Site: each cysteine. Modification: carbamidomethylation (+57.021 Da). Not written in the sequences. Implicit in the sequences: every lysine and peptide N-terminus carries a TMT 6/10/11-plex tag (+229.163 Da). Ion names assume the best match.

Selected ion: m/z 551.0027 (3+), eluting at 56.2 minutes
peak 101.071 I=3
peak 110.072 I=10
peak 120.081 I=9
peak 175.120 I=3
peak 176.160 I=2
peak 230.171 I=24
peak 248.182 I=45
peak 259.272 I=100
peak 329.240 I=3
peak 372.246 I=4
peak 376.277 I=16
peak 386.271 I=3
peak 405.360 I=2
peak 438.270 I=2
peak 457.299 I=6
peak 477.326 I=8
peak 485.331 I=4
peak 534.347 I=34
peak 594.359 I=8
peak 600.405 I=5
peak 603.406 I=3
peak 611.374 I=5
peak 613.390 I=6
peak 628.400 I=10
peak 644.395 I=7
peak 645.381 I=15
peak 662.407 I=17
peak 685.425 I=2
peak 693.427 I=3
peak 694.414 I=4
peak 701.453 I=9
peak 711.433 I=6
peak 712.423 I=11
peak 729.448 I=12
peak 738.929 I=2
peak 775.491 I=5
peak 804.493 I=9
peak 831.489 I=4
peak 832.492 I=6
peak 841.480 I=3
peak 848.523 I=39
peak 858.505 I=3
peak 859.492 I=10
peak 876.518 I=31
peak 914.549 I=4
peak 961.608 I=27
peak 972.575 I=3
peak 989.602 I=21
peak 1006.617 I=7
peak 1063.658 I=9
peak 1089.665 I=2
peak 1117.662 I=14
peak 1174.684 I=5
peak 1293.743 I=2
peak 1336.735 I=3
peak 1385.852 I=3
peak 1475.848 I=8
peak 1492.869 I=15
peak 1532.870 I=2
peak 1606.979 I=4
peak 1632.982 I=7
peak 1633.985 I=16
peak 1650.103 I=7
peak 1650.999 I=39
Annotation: {"376.277": "y1 +K", "477.326": "y2 +T", "534.347": "y3 +G", "662.407": "y4 +Q", "775.491": "y5 +L", "386.271": "b1 +R", "628.400": "b3 +LE", "729.448": "b4 +T", "876.518": "b5 +F", "989.602": "b6 +L", "1117.662": "b7 +Q", "1174.684": "b8 +G", "644.395": "y4-H2O", "645.381": "y4-NH3", "611.374": "b3-NH3", "711.433": "b4-H2O", "712.423": "b4-NH3", "858.505": "b5-H2O", "859.492": "b5-NH3", "972.575": "b6-NH3", "600.405": "a3", "701.453": "a4", "848.523": "a5", "961.608": "a6", "1089.665": "a7", "1650.999": "p", "101.071": "immonium Q", "120.081": "immonium F", "230.171": "tag ion"}
Matches:
  RLETFLQGTK, probability 0.99
PTMs: only the fixed ones
Monoisotopic mass: 1649.9870 Da
Precursor mass error: -0.5 ppm
Intensity explained: 55%
Cleavages seen: 8 of 9
Taxon: Bacillus subtilis
Residues the ladder does not order: L2-E3

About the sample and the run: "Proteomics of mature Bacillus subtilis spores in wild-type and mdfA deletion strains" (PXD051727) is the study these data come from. The sample derives from Bacillus subtilis PY79. Digestion enzyme: trypsin. MS used: Orbitrap Fusion.